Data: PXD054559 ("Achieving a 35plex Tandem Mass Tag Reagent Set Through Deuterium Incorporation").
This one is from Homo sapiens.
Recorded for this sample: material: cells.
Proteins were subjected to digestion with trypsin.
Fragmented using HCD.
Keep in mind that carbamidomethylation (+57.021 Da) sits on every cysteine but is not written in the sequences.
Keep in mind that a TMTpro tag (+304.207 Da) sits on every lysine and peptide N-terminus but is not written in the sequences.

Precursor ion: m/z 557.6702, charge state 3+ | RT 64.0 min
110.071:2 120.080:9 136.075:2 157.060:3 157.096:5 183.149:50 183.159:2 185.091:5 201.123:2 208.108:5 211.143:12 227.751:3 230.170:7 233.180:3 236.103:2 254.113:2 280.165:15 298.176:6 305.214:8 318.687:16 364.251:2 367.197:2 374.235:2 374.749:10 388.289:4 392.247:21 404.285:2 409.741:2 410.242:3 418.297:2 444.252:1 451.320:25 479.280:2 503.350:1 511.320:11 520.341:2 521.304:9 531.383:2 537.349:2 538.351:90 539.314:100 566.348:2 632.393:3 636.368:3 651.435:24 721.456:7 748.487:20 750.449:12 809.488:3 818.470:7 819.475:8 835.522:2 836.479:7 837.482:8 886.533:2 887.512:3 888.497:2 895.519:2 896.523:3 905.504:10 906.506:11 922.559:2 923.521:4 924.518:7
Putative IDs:
#1 SFPLSSPISK: 99%
Mods: only the fixed ones
Elemental formula: C65[13C]14H129N13[15N]4O21
Monoisotopic mass: 1669.9900 Da
Error: -0.7 ppm
Cleavages seen: 9 of 9
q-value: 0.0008
Protein: Midasin (MDN1, Q9NU22)
Location: 3763-3772
Observed mass: 1669.989 Da
Peak labels: y1+ 451.320; y2+ 538.351; y3+ 651.435; y4+ 748.487; y4++ 374.749; y5+ 835.522; y6+ 922.559; b1+ 392.247; b2+ 539.314; b3+ 636.368; b5+ 836.479; b6+ 923.521; y2-H2O+ 520.341; b2-H2O+ 521.304; b5-H2O+ 818.470; b6-H2O+ 905.504; a1+ 364.251; a2+ 511.320; a6+ 895.519; int. SP-CO 157.096; int. PL-CO 183.149; int. SP 185.091; int. LS 201.123; int. PL 211.143; int. PLS-H2O 280.165; int. PLS 298.176; imm F 120.080; intact tag 305.214; b5+ 13C 837.482; b6-H2O+ 13C 906.506